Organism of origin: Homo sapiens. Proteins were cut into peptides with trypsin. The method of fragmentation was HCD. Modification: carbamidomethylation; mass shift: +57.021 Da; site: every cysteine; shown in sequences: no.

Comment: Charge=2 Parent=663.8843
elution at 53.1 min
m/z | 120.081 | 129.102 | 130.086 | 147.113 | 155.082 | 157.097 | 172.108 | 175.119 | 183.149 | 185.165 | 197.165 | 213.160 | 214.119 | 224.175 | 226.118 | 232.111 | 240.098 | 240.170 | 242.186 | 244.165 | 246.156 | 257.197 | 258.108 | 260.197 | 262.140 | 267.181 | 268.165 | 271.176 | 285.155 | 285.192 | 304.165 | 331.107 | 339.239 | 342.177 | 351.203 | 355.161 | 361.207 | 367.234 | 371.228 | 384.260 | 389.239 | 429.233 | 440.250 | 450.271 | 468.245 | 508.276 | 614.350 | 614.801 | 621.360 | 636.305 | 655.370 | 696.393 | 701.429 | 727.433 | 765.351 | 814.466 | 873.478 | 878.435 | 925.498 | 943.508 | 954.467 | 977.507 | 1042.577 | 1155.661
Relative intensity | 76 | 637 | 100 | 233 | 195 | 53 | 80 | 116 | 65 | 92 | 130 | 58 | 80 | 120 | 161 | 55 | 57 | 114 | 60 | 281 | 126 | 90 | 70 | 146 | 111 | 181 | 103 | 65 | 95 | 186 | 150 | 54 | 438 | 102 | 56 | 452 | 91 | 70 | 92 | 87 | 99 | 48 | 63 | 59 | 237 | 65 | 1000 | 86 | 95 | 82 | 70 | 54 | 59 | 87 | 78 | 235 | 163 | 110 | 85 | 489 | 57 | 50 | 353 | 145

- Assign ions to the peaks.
  y1-H2O at 129.102; y1-NH3 at 130.086; y1 at 147.113; b1 at 172.108; LV-CO internal at 185.165; LV internal at 213.160; PQ internal at 226.118; QE-H2O internal at 240.098; y2-H2O at 242.186; a2 at 257.197; QE internal at 258.108; y2 at 260.197; b2-H2O at 267.181; b2-NH3 at 268.165; b2 at 285.192; PQE internal at 355.161; b3-NH3 at 367.234; y3-H2O at 371.228; b3 at 384.260; y3 at 389.239; LVES internal at 429.233; LPQE internal at 468.245; y5 at 614.350; precursor-NH3^2 at 655.370; b6-NH3 at 696.393; y6 at 727.433; y7 at 814.466; y8-H2O at 925.498; y8 at 943.508; y9 at 1042.577; y10 at 1155.661

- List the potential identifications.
  1. (carb)-KLVESLPQEIK, probability 0.99